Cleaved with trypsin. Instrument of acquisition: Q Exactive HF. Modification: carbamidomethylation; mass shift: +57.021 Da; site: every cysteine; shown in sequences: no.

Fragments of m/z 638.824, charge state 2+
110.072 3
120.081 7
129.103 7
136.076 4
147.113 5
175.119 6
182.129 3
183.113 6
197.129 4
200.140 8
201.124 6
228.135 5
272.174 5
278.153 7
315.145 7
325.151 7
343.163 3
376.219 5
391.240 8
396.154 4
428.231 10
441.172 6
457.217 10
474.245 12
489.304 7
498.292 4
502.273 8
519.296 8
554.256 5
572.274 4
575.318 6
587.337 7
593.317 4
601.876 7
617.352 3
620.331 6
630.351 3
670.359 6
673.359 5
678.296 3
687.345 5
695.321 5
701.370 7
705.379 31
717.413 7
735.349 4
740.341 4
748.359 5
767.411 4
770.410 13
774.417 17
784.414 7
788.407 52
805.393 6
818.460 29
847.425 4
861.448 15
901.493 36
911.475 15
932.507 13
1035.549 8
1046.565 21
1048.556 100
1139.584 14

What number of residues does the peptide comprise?
Its length is 10 residues.

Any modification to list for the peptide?
Nope.

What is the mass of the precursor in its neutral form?
From (m/z − 1.00728) × 2 we get 1275.633 Da.

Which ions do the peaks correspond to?
147.113	y1+
278.153	y2+
391.240	y3+
519.296	y4+
705.379	y5+
818.460	y6+
932.507	y7+
1046.565	y8+
572.274	b5+
129.103	y1-H2O+
502.273	y4-NH3+
441.172	b4-H2O+
554.256	b5-H2O+
740.341	b6-H2O+
428.231	internal LWQ

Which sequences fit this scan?
ETNNLWQIMK
Posterior probability: 99%
Next best: none
Looks chimeric with: EVNLTEVIASAK (2+, m/z 637.36): b3+ 343.163, y4+ 376.219, y5+ 489.304, y7+ 717.413